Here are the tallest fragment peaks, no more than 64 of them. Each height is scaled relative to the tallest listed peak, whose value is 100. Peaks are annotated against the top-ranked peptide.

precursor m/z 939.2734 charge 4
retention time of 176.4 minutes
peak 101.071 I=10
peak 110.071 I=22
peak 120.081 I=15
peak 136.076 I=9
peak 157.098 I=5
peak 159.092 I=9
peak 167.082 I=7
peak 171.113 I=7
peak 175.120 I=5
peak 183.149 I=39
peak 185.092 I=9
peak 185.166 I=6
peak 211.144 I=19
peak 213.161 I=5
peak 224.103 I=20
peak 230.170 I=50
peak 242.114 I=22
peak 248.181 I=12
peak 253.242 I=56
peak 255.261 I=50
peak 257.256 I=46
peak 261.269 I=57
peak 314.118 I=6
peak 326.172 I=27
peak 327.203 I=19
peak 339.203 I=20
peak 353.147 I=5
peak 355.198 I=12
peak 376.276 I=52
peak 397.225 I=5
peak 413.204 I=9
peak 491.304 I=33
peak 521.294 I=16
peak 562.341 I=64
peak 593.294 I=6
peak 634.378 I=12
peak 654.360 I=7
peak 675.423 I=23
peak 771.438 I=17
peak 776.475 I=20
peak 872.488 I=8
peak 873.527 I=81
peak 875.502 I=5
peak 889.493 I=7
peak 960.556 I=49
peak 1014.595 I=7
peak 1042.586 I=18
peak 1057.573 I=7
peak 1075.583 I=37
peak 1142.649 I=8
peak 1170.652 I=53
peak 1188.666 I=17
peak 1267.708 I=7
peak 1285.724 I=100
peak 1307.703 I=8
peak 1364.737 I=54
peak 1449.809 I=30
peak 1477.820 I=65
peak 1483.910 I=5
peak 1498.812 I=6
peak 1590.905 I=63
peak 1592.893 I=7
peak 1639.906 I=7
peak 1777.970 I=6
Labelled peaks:
376.276 y1 +K[+229.1629]
491.304 y2 +D
562.341 y3 +A
675.423 y4 +I
776.475 y5 +T
873.527 y6 +P
960.556 y7 +S
1075.583 y8 +D
1188.666 y9 +L
1285.724 y10 +P
1639.906 y14
521.294 b2 +[+229.1629]-YQ
634.378 b3 +I
771.438 b4 +H
872.488 b5 +T
1042.586 b7 +GL
1170.652 b8 +Q
1307.703 b9 +H
654.360 b9(2+)
1364.737 b10 +G
1477.820 b11 +I
1590.905 b12 +I
1057.573 y8-H2O
1267.708 y10-H2O
1014.595 a7
1142.649 a8
157.098 internal-PS-CO
167.082 internal-PS-H2O
171.113 internal-GL
183.149 internal-PL-CO
185.092 internal-PS
211.144 internal-PL
224.103 internal-PSG-H2O
242.114 internal-PSG
326.172 internal-PLD
339.203 internal-PLQ
355.198 internal-PSGL
397.225 internal-IWP
413.204 internal-PLDS
101.071 imm. Q
110.071 imm. H
136.076 imm. Y
159.092 imm. W
230.170 tag ion
Call: [+229.1629]-YQIHTGLQHGIIWPLQPSGLPLDSPTIADK[+229.1629]
ID confidence: 0.99
Formula: C168[13C]8H275N41[15N]2O47
Calculated monoisotopic mass: 3753.0660 Da
Share of listed intensity explained: 76%
Bonds covered: 21 of 29
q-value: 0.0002
From protein: Arylsulfatase B (MGAL_10B003048, A0A8B6HDV2)
Location: 73-102
Neutral mass: 3753.064 Da
Residues whose order the peaks leave open: Y1-Q2, G6-L7, W13-Q16, P17-L20

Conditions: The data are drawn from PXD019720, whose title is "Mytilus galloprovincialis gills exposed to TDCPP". The biological material was derived from Mytilus galloprovincialis. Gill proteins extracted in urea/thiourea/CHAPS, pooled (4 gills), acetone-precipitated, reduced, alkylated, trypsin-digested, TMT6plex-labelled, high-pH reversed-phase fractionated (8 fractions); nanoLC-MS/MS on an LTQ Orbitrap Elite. The sample: run type: fraction series; material: gills; mixed conditions: control, solvent control (acetone) and TDCPP 10 µg/L at 7 and 28 days; extract: high pH reversed-phase peptide fraction; fraction: fraction 7. Digestion protease: trypsin. Recorded on LTQ Orbitrap Elite.